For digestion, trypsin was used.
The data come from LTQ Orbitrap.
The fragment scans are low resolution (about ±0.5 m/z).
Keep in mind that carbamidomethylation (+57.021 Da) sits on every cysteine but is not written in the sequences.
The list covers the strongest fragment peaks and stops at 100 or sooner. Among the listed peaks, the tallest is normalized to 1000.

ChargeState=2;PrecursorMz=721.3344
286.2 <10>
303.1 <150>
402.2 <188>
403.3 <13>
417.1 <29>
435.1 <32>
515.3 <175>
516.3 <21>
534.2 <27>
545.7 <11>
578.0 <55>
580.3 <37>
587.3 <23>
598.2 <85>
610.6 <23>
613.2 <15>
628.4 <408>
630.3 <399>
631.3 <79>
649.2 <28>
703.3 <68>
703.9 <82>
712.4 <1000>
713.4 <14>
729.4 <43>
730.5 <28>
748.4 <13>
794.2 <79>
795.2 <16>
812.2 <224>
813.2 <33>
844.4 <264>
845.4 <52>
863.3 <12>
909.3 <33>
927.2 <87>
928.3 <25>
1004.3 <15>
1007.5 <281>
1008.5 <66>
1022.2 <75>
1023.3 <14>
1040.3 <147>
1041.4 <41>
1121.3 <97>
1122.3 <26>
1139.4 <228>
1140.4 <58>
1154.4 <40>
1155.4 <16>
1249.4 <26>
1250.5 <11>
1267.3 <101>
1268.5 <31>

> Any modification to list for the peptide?
Yes (oxidation on M4).

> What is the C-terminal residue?
Arginine (R).

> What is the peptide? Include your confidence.
GETM(+15.99)YDVDLVQR (prob. 0.99)

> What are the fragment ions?
y2 303.1
y3 402.2
y3+i 403.3
b4-H2O 417.1
b4 435.1
y4 515.3
y4+i 516.3
b5-H2O 580.3
b5 598.2
y10^2 628.4
y5 630.3
y5+i 631.3
prec-H2O^2 712.4
y6 729.4
b7-H2O 794.2
b7 812.2
b7+i 813.2
y7 844.4
y7+i 845.4
b8-H2O 909.3
b8 927.2
b8+i 928.3
y8 1007.5
y8+i 1008.5
b9-H2O 1022.2
b9 1040.3
b9+i 1041.4
b10 1139.4
b10+i 1140.4
y9 1154.4
y9+i 1155.4
b11-H2O 1249.4

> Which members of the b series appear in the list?
b4, b5, b7, b8, b9 and b10.

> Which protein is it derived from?
Root phototropism protein 3 (RPT3, Q9FMF5), residues 441 to 452; number of other genes with the same peptide: 3.